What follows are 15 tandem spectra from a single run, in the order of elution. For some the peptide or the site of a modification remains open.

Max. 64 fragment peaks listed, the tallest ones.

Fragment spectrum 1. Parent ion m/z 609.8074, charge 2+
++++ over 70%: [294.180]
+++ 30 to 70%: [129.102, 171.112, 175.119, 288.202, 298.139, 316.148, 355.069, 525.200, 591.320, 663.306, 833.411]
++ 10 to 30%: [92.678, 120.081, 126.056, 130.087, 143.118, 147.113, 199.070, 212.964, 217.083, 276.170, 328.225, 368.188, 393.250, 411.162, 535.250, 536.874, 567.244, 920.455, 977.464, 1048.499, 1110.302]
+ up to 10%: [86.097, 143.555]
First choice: VAAGSGLGASGTDR - 99%
Intensity explained: 27%; Bonds covered: 6 of 13; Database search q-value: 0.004; Protein's organism: Bos taurus
Fragment assignments:
175.119,y1
535.250,y5
663.306,y7
833.411,y9
977.464,y11
1048.499,y12
171.112,b2
368.188,b5-H2O
143.118,a2
86.097,immonium L/I

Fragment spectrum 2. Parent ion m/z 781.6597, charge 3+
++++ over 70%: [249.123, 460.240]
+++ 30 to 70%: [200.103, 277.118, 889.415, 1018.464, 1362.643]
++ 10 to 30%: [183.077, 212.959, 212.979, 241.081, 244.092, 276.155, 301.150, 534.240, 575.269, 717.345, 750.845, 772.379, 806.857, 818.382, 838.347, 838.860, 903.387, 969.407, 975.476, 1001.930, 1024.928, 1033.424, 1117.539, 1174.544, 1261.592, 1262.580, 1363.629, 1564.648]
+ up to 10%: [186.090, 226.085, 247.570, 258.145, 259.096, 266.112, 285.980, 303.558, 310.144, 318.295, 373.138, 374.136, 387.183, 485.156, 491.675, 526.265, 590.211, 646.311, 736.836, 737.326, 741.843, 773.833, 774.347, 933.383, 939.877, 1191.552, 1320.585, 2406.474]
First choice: FEENEEPM[Oxidation]ETDQNAKEEEK selected as M+1 - 85%
Intensity explained: 29%; Bonds covered: 6 of 18; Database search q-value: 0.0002; Protein's organism: Bos taurus
Fragment assignments:
276.155,y2
534.240,y4
975.476,y8
1191.552,y10
1320.585,y11
1033.424,y17(2+)
277.118,b2
258.145,y2-H2O
387.183,y3-H2O
773.833,y13-H2O(2+)
838.347,y14-H2O(2+)
838.860,y14-NH3(2+)
903.387,y15-NH3(2+)
1024.928,y17-NH3(2+)
249.123,a2
373.138,int(EEN)
374.136,int(EPM[Oxidation])
590.211,int(PM[Oxidation]ETD)

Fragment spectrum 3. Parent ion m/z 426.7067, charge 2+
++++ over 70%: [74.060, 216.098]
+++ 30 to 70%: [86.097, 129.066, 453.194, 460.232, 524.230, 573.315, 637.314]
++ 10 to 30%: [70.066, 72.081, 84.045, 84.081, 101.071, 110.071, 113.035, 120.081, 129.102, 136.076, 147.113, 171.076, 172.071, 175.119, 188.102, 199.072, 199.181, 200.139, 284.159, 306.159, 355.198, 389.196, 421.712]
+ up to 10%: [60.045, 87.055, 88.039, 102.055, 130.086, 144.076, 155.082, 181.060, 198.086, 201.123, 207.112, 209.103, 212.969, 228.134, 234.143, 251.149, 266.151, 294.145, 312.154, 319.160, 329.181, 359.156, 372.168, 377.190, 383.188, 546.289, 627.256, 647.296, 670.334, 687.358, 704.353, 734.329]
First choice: TNLAM[Oxidation]MR - 95%; else TNLAMM[Oxidation]R - 5%
The site of the modification is ambiguous.
Intensity explained: 58%; Bonds covered: 5 of 6; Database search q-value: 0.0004; Protein's organism: Bos taurus
Fragment assignments (first sequence):
175.119,y1
306.159,y2
453.194,y3
524.230,y4
637.314,y5
319.160,y5(2+)
216.098,b2
329.181,b3
389.196,y3-CH4SO
460.232,y4-CH4SO
573.315,y5-CH4SO
687.358,y6-CH4SO
734.329,y6-NH3
198.086,b2-H2O
199.072,b2-NH3
312.154,b3-NH3
383.188,b4-NH3
74.060,a1
188.102,a2
200.139,int(NL-CO)
228.134,int(NL)
86.097,immonium L/I
87.055,immonium N

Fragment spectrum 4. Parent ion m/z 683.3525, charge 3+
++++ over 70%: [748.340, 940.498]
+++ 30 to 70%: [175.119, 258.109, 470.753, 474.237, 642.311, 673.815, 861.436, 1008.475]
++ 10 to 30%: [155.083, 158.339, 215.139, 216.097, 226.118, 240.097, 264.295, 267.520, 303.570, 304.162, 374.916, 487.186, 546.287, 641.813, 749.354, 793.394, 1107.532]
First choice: QSGTPPGTGAPGVPGAAGLGGAGGR selected as M+1 - 60%
Fragment assignments:
175.119,y1
474.237,y6
940.498,y12
470.753,y12(2+)
216.097,b2
1008.475,b12
1107.532,b13
226.118,int(GAP)

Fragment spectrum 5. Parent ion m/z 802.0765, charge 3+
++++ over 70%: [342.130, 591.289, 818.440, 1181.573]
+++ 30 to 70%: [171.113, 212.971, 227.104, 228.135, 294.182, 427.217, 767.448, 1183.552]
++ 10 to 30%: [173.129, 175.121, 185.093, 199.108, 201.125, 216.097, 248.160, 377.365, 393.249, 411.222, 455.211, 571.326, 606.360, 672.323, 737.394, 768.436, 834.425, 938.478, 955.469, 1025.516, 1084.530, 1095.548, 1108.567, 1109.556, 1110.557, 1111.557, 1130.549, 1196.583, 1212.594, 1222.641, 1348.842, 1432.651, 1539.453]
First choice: SKNQLPVPEDIPENTETVYTK selected as M+2 - 90%
Intensity explained: 37%; Bonds covered: 8 of 20; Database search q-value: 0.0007; Protein's organism: Bos taurus
Fragment assignments:
248.160,y2
411.222,y3
955.469,y8
1084.530,y9
1181.573,y10
591.289,y10(2+)
571.326,b5
767.448,b7
1108.567,b10
199.108,b2-NH3
294.182,int(PVP)
342.130,int(PED)

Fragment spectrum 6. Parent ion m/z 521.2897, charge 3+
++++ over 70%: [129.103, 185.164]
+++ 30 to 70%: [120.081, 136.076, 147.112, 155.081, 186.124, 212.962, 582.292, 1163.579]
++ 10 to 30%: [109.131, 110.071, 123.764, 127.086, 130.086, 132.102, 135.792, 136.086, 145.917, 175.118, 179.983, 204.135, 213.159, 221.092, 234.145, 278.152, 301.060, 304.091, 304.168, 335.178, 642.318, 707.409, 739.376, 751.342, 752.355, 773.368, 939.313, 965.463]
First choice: VLGKPTTLC[Propionamide]EIMGK selected as M+1 - 99%
Intensity explained: 44%; Bonds covered: 7 of 13; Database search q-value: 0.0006; Protein's organism: Bos taurus
Fragment assignments:
147.112,y1
204.135,y2
335.178,y3
751.342,y6
965.463,y8
1163.579,y10
582.292,y10(2+)
213.159,b2
129.103,y1-H2O
130.086,y1-NH3
186.124,y2-H2O
185.164,a2

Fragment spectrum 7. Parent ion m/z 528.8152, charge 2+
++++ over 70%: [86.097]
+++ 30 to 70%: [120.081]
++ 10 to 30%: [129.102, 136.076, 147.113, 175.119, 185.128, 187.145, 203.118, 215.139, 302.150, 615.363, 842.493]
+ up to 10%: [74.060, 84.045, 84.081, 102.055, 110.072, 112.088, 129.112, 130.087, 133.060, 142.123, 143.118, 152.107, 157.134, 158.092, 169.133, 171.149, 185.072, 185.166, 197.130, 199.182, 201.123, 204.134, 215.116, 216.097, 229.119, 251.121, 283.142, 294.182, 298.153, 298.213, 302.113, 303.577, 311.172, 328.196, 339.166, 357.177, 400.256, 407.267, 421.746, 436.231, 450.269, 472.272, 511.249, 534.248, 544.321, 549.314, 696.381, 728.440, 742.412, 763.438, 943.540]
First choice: LTGGIAHLFK - 99%
Intensity explained: 58%; Bonds covered: 8 of 9; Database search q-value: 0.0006; Protein's organism: Bos taurus
Fragment assignments:
147.113,y1
294.182,y2
407.267,y3
544.321,y4
615.363,y5
728.440,y6
842.493,y8
421.746,y8(2+)
943.540,y9
472.272,y9(2+)
215.139,b2
763.438,b8
129.102,y1-H2O
130.087,y1-NH3
197.130,b2-H2O
311.172,b4-H2O
187.145,a2
157.134,int(IA-CO)
185.128,int(IA)
216.097,int(TGG)
74.060,immonium T
84.081,immonium K-NH3
86.097,immonium L/I
110.072,immonium H
120.081,immonium F

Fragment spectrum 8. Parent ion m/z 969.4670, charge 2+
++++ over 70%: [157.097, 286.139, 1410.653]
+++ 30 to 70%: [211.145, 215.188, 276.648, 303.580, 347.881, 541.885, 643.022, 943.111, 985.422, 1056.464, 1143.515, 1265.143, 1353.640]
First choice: GVEIEGPLSAETNWDIAH - 90%
Intensity explained: 62%; Bonds covered: 7 of 17; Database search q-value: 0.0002; Protein's organism: Bos taurus
Fragment assignments:
985.422,y8
1056.464,y9
1143.515,y10
1353.640,y12
1410.653,y13
157.097,b2
286.139,b3
211.145,int(PL)

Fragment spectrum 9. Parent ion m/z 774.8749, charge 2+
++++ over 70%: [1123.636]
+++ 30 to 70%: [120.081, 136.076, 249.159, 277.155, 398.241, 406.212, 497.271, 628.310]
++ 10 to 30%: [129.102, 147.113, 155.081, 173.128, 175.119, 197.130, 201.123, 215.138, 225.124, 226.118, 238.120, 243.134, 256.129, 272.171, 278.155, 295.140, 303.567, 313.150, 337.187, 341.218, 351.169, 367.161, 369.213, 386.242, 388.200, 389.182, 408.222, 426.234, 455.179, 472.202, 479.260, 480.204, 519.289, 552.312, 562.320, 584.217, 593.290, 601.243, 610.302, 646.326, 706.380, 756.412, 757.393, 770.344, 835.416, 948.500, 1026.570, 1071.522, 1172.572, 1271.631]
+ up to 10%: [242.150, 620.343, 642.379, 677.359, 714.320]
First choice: [Formyl]-TLNDELEIIEGM[Oxidation]K - 85%
Intensity explained: 20%; Bonds covered: 9 of 12; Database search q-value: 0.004; Protein's organism: Bos taurus
Fragment assignments:
147.113,y1
351.169,y3
480.204,y4
593.290,y5
706.380,y6
835.416,y7
948.500,y8
243.134,b2
472.202,b4
601.243,b5
714.320,b6
129.102,y1-H2O
642.379,y6-CH4SO
225.124,b2-H2O
455.179,b4-NH3
584.217,b5-NH3
215.138,a2

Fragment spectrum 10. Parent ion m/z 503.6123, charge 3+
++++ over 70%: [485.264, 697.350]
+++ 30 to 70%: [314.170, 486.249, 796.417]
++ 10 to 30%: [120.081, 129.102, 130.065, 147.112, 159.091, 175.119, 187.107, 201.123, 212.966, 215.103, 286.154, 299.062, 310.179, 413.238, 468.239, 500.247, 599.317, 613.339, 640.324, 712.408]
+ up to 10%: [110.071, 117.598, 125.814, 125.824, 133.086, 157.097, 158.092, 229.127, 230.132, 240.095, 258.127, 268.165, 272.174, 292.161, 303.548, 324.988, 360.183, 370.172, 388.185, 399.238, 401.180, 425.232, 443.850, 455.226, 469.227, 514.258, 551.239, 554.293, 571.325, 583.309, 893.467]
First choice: VDVVWIVGGSSVYK selected as M+1 - 99%
Intensity explained: 45%; Bonds covered: 10 of 13; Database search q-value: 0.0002; Protein's organism: Bos taurus
Fragment assignments:
147.112,y1
310.179,y2
583.309,y5
292.161,y5(2+)
640.324,y6
697.350,y7
796.417,y8
215.103,b2
314.170,b3
413.238,b4
599.317,b5
712.408,b6
129.102,y1-H2O
187.107,a2
571.325,a5
399.238,int(VWI)
500.247,int(DVVW)
159.091,immonium W

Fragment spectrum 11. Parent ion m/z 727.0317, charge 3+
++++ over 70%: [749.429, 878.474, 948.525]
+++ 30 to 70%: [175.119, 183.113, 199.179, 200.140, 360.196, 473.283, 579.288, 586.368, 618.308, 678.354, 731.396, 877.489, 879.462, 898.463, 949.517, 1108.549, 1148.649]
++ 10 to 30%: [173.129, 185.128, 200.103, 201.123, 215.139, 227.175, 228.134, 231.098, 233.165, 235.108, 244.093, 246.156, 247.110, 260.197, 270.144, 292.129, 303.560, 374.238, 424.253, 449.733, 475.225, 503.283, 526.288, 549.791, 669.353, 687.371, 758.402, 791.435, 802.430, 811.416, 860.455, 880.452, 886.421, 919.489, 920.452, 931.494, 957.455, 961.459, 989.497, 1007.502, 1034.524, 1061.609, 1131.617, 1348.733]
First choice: LLQSADEEAITEFLDENLK selected as M+1 - 99%
Intensity explained: 25%; Bonds covered: 11 of 18; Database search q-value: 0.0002; Protein's organism: Bos taurus
Fragment assignments:
260.197,y2
374.238,y3
503.283,y4
618.308,y5
731.396,y6
878.474,y7
1007.502,y8
1108.549,y9
227.175,b2
886.421,b8
957.455,b9
860.455,y7-H2O
989.497,y8-H2O
424.253,b4-H2O
199.179,a2

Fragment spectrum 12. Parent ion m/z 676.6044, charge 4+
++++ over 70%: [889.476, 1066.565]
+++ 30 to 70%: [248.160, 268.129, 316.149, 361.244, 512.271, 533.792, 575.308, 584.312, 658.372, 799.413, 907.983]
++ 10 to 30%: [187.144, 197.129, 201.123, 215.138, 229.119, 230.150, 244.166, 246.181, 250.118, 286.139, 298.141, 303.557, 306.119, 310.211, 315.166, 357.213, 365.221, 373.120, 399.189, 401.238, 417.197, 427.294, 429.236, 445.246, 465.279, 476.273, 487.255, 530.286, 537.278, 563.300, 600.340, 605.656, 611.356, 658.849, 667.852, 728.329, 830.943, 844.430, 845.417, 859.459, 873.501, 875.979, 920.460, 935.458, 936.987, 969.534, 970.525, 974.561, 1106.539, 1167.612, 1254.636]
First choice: LTLVC[Propionamide]ESAPGPITM[Oxidation]DLTGDLEALKK selected as M+1 - 85%
Intensity explained: 20%; Bonds covered: 7 of 24; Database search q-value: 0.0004
Fragment assignments:
873.501,y8
974.561,y9
830.943,y15(2+)
859.459,y16(2+)
907.983,y17(2+)
605.656,y17(3+)
215.138,b2
427.294,b4
875.979,y17-CH4SO(2+)
197.129,b2-H2O
310.211,b3-H2O
799.413,b7-H2O
187.144,a2

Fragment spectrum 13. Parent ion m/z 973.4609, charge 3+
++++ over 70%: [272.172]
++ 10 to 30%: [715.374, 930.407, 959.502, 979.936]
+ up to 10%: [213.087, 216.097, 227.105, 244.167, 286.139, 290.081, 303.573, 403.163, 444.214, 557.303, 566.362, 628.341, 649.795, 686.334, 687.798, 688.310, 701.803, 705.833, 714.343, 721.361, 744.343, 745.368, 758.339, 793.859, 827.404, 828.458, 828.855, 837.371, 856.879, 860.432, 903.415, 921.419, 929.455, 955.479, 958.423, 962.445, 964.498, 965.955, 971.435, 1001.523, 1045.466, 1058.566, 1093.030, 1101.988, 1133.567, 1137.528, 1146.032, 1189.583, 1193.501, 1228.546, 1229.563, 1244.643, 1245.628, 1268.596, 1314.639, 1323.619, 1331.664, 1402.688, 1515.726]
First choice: C[Propionamide]DLSYLHTSHC[Propionamide]LASGEVMISALGDPR selected as M+1 - 99%
Intensity explained: 72%; Bonds covered: 16 of 25; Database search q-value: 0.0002; Protein's organism: Bos taurus
Fragment assignments:
272.172,y2
444.214,y4
557.303,y5
628.341,y6
715.374,y7
828.458,y8
959.502,y9
1058.566,y10
1244.643,y12
1331.664,y13
1402.688,y14
1314.639,y24(2+)
290.081,b2
403.163,b3
903.415,b7
1228.546,b10
701.803,b11(2+)
758.339,b12(2+)
793.859,b13(2+)
837.371,b14(2+)
930.407,b16(2+)
979.936,b17(2+)
1045.466,b18(2+)
1101.988,b19(2+)
1323.619,b24(2+)
856.879,b15-H2O(2+)
213.087,int(DP)
216.097,int(ASG)
286.139,int(GEV)

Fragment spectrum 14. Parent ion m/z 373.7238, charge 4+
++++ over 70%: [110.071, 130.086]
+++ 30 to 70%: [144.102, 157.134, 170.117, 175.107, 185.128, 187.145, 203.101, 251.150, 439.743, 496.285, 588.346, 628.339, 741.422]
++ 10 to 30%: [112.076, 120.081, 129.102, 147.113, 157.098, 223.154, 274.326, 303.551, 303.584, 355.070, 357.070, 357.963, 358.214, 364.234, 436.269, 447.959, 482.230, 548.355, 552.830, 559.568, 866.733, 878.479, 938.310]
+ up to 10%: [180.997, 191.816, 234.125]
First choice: TTLALLHLSSGHLK selected as M+1 - 99%
Intensity explained: 65%; Bonds covered: 8 of 13; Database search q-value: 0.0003; Protein's organism: Bos taurus
Fragment assignments:
147.113,y1
628.339,y6
741.422,y7
878.479,y8
439.743,y8(2+)
496.285,y9(2+)
552.830,y10(2+)
588.346,y11(2+)
203.101,b2
129.102,y1-H2O
130.086,y1-NH3
175.107,a2
157.134,int(LA-CO)
185.128,int(LA)
223.154,int(LH-CO)
251.150,int(LH)
364.234,int(LLH)
110.071,immonium H

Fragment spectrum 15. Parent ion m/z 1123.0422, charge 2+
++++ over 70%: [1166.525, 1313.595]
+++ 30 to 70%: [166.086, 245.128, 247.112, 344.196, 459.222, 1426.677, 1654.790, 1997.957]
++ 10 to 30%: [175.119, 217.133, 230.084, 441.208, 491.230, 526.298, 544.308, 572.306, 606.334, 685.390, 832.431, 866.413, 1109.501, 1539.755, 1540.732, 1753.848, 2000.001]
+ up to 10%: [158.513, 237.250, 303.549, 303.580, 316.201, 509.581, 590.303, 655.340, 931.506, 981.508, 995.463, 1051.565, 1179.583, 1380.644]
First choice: VM[Oxidation]PFVDILFGNEMEAAAFAR selected as M+1 - 99%
Intensity explained: 78%; Bonds covered: 12 of 19; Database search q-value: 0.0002; Protein's organism: Bos taurus
Fragment assignments:
175.119,y1
606.334,y6
866.413,y8
995.463,y9
1109.501,y10
1166.525,y11
1313.595,y12
1426.677,y13
1539.755,y14
1654.790,y15
1753.848,y16
1997.957,y18
247.112,b2
491.230,b4
590.303,b5
931.506,b8
526.298,b5-CH4SO
217.133,int(PF-CO)
245.128,int(PF)
344.196,int(PFV)
459.222,int(PFVD)
572.306,int(PFVDI)
685.390,int(PFVDIL)

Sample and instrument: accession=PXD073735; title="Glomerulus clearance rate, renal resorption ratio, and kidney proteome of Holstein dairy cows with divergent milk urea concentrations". Derived from Bos taurus. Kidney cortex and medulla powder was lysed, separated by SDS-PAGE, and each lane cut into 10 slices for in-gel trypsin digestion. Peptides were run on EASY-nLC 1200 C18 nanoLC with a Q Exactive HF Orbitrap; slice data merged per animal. Recorded for this sample: strain: German Holstein; material: kidney cortex and medulla; medium: total mixed ration, 15% crude protein. The proteins were cleaved with trypsin. Spectra from Q Exactive HF.